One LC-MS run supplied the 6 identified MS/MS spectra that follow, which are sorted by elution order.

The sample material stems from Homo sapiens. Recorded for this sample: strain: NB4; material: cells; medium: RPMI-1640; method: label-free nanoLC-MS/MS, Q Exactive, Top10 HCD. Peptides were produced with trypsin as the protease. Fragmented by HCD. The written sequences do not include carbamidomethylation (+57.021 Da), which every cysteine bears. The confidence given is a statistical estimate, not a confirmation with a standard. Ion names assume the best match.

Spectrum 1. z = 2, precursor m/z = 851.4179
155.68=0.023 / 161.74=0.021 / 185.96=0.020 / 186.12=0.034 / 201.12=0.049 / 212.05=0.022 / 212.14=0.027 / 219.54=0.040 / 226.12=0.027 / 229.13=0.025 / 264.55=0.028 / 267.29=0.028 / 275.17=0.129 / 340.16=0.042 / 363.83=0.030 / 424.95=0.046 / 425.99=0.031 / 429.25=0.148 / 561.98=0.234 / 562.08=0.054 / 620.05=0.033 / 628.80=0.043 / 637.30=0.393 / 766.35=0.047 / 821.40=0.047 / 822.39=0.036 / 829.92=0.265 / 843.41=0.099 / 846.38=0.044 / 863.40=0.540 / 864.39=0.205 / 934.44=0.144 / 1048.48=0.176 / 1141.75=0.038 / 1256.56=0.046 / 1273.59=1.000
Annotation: 637.30 -> y5, 766.35 -> y6, 863.40 -> y7, 934.44 -> y8, 1048.48 -> y9, 1273.59 -> y11, 429.25 -> b4, 846.38 -> y7-17, 1256.56 -> y11-17, 226.12 -> b2-18, 186.12 -> internal GK, 340.16 -> internal PQN
Sequence: [Carbamyl]-LSGKPQNAPEGYQNR
Estimated confidence: good
Competing matches: nothing close
Precursor error: -1.1 ppm
Bond coverage: 6 of 14
Observed mass: 1700.821 Da

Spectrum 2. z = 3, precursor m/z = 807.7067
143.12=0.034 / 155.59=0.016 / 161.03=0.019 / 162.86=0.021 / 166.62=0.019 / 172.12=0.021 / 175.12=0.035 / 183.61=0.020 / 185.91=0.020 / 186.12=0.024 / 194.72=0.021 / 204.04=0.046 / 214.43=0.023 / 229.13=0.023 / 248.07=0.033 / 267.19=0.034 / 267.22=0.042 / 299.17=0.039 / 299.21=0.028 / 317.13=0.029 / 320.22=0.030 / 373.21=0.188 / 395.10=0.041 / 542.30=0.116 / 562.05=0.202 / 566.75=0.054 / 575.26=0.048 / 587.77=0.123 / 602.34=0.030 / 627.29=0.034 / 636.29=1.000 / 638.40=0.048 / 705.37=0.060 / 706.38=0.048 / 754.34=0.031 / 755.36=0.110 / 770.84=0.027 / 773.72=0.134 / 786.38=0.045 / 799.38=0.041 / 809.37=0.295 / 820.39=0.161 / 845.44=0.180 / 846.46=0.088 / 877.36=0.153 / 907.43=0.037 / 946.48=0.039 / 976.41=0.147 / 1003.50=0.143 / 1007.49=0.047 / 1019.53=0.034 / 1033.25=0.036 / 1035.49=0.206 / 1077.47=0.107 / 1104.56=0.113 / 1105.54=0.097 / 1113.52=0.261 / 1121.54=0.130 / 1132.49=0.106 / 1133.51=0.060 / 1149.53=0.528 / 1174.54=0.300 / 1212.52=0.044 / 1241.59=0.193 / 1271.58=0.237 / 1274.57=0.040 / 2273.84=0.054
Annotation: 175.12 -> y1, 877.36 -> y7, 976.41 -> y8, 1077.47 -> y9, 1174.54 -> y10, 587.77 -> y10^2+, 1271.58 -> y11, 636.29 -> y11^2+, 1132.49 -> y20^2+, 542.30 -> b5, 705.37 -> b6, 820.39 -> b7, 907.43 -> b8, 1035.49 -> b9, 1149.53 -> b10, 575.26 -> b10^2+, 627.29 -> y11-18^2+, 566.75 -> b10-17^2+, 1007.49 -> a9, 1121.54 -> a10
Sequence: RQSGLYDSQNPPTVNNCAQDR as its M+1 isotope
Estimated confidence: good
Competing matches: nothing close
Bond coverage: 12 of 20
Observed mass: 2420.098 Da (M+1 peak)

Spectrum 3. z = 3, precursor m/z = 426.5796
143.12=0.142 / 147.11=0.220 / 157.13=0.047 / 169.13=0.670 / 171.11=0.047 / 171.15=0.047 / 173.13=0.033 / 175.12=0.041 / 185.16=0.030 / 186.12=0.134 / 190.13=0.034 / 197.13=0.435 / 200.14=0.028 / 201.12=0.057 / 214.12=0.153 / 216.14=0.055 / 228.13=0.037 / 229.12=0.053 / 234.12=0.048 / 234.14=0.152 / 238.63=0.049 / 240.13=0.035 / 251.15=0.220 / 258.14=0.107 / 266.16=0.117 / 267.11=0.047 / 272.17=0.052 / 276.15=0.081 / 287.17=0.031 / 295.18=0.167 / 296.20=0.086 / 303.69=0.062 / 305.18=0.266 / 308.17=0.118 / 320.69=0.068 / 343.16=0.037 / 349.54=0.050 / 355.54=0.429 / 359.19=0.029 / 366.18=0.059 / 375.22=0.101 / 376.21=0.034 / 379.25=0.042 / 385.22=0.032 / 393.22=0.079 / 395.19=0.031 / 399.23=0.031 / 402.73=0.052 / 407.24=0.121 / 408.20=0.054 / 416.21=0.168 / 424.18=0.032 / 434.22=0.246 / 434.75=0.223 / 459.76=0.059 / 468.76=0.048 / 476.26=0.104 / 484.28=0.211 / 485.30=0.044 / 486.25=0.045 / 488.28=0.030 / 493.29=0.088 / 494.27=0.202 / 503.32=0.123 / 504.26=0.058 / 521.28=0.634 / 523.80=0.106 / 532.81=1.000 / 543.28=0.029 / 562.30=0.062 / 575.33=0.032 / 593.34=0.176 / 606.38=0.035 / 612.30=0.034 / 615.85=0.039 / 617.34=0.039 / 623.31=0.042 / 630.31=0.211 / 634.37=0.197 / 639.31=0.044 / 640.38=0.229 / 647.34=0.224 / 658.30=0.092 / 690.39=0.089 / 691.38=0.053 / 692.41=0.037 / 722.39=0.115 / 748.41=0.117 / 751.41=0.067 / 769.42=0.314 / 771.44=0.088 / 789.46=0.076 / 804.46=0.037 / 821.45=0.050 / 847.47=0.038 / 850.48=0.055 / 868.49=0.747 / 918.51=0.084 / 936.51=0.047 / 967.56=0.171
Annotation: 147.11 -> y1, 276.15 -> y2, 375.22 -> y3, 503.32 -> y4, 640.38 -> y5, 320.69 -> y5^2+, 769.42 -> y6, 385.22 -> y6^2+, 868.49 -> y7, 434.75 -> y7^2+, 967.56 -> y8, 484.28 -> y8^2+, 532.81 -> y9^2+, 355.54 -> y9^3+, 214.12 -> b2, 258.14 -> y2-18, 751.41 -> y6-18, 376.21 -> y6-18^2+, 850.48 -> y7-18, 523.80 -> y9-18^2+, 186.12 -> a2, 296.20 -> internal PVV, 366.18 -> internal VEH, 494.27 -> internal VEHK, 562.30 -> internal PVVEH, 690.39 -> internal PVVEHK
Sequence: [Carbamyl]-GIPVVEHKVEK
Estimated confidence: firm
Competing matches: nothing close
Precursor error: +2.4 ppm
Bond coverage: 9 of 10
Observed mass: 1276.717 Da

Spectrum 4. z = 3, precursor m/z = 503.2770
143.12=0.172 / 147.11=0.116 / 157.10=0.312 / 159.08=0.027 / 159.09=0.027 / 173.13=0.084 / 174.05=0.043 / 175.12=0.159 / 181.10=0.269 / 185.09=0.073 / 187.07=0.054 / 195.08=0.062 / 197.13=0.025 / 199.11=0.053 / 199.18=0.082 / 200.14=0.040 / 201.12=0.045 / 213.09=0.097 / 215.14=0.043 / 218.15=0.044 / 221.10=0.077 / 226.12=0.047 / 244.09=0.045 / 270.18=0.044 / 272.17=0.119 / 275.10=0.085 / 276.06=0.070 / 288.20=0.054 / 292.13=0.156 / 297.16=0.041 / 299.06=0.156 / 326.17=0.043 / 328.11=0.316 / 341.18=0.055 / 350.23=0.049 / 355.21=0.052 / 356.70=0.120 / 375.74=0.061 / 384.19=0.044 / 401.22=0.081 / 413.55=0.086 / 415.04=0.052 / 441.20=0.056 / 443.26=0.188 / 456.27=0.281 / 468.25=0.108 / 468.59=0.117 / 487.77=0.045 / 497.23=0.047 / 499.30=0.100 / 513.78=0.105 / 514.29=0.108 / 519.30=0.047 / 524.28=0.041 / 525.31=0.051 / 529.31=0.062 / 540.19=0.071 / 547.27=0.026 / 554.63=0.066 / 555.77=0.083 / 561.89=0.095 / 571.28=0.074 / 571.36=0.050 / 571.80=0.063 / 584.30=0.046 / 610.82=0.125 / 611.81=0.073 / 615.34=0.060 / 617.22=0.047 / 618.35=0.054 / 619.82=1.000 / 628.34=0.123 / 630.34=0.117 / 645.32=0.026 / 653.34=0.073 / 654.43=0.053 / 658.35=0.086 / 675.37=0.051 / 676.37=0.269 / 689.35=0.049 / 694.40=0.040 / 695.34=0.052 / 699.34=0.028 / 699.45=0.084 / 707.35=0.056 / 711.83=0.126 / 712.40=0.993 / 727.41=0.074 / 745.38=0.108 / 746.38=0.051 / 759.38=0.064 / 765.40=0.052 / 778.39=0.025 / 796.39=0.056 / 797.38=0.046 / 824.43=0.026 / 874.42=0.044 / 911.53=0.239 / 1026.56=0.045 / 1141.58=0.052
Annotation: 147.11 -> y1, 218.15 -> y2, 443.26 -> y4, 571.36 -> y5, 699.45 -> y6, 350.23 -> y6^2+, 911.53 -> y8, 456.27 -> y8^2+, 1026.56 -> y9, 513.78 -> y9^2+, 1141.58 -> y10, 619.82 -> y11^2+, 413.55 -> y11^3+, 676.37 -> y12^2+, 157.10 -> b1, 270.18 -> b2, 200.14 -> y2-18, 201.12 -> y2-17, 610.82 -> y11-18^2+, 524.28 -> b9-18^2+, 297.16 -> internal PQA, 326.17 -> internal LPD, 328.11 -> internal PDD, 341.18 -> internal PDK, 441.20 -> internal LPDD, 540.19 -> internal PDDPD, 514.29 -> y9^2+ isotope
Sequence: [Carbamyl]-ILPDDPDKKPQAK
Estimated confidence: firm
Competing matches: nothing close
Precursor error: +3.3 ppm
Bond coverage: 10 of 12
Observed mass: 1506.809 Da

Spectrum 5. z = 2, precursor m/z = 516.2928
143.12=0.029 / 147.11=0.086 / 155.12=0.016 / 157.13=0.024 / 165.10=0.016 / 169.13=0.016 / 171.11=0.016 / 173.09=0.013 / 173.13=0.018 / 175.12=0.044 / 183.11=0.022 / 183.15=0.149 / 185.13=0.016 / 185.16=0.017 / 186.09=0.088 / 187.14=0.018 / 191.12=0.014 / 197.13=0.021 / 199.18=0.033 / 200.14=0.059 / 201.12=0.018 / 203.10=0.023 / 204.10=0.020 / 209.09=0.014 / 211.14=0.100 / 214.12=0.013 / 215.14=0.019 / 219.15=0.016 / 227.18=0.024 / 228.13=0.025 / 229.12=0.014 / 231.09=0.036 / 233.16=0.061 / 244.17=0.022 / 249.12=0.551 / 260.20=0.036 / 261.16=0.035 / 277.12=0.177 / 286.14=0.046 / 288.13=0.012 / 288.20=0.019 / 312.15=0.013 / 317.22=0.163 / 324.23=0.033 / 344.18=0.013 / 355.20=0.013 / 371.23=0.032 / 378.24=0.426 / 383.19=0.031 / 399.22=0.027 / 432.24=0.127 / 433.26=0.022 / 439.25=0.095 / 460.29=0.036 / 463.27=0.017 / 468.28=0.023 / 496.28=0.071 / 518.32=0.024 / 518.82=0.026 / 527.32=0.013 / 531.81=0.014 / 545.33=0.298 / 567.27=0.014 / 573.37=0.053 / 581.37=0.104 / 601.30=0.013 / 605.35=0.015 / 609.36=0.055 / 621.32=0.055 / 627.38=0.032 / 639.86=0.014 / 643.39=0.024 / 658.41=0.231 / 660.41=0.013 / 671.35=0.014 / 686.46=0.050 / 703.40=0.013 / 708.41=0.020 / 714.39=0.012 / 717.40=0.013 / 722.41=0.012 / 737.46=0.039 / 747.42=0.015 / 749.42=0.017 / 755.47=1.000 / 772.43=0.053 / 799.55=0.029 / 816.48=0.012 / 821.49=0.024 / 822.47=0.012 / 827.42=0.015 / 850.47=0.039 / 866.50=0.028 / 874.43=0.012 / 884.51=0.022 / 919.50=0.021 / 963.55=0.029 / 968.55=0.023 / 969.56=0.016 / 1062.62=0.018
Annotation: 147.11 -> y1, 260.20 -> y2, 317.22 -> y3, 432.24 -> y4, 545.33 -> y5, 658.41 -> y6, 755.47 -> y7, 378.24 -> y7^2+, 884.51 -> y8, 277.12 -> b2, 527.32 -> y5-18, 737.46 -> y7-18, 866.50 -> y8-18, 249.12 -> a2, 143.12 -> internal GL-28, 171.11 -> internal GL, 183.15 -> internal PL-28, 199.18 -> internal LL-28, 201.12 -> internal LD-28, 211.14 -> internal PL, 227.18 -> internal LL, 229.12 -> internal LD, 286.14 -> internal LDG, 324.23 -> internal PLL, 399.22 -> internal LLDG, 439.25 -> internal PLLD, 496.28 -> internal PLLDG, 609.36 -> internal PLLDGL
Sequence: FQ[Deamidated]PLLDGLK
Estimated confidence: firm
Competing matches: nothing close
Precursor error: +1.1 ppm
Bond coverage: 8 of 8
Observed mass: 1030.571 Da

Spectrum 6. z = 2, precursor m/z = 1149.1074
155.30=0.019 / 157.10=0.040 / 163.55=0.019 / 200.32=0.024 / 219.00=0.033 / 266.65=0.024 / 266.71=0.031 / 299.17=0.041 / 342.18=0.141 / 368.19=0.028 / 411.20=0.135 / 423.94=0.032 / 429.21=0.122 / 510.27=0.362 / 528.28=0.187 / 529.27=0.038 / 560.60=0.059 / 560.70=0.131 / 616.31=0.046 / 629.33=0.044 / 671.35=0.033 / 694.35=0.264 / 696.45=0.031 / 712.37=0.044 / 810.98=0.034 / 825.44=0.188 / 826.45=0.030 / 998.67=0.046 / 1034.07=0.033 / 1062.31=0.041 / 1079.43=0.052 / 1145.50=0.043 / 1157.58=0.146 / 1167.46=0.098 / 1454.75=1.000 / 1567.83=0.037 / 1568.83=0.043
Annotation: 1157.58 -> y10, 1454.75 -> y13, 1567.83 -> y14, 157.10 -> b1, 342.18 -> b3, 429.21 -> b4, 528.28 -> b5, 629.33 -> b6, 411.20 -> b4-18, 510.27 -> b5-18, 712.37 -> b7-18, 616.31 -> internal PTVGFN, 1568.83 -> y14 isotope
Sequence: [Carbamyl]-LGQSVTTIPTVGFNVETVTYK
Estimated confidence: good
Competing matches: nothing close
Precursor error: +2.2 ppm
Bond coverage: 8 of 20
Observed mass: 2296.200 Da